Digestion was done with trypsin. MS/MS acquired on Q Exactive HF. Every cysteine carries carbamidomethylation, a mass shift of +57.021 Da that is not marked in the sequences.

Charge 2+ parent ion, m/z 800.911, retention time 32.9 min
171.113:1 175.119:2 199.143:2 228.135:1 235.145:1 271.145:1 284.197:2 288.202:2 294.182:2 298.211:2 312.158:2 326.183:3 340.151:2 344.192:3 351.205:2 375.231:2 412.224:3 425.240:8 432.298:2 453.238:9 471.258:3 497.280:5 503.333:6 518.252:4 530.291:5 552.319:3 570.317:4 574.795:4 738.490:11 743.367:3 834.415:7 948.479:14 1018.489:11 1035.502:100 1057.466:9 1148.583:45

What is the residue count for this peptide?
The peptide is 14 residues long.

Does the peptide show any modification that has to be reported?
Yep: cyclisation to pyroglutamate on the N-terminus.

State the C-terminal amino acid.
Arginine, R.

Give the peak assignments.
[(175.119, "y1+"), (288.202, "y2+"), (375.231, "y3+"), (503.333, "y4+"), (834.415, "y7+"), (948.479, "y8+"), (1035.502, "y9+"), (518.252, "y9++"), (1148.583, "y10+"), (574.795, "y10++"), (340.151, "b3+"), (453.238, "b4+"), (1018.489, "y9-NH3+"), (312.158, "a3+"), (425.240, "a4+")]

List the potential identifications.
{"(pyro)-QDLIISNSEDKSIR": 0.99}

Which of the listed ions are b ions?
b3 and b4.

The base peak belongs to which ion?
The ion y9+ accounts for m/z 1035.502: the last 9 residues (SNSEDKSIR), charge 1+.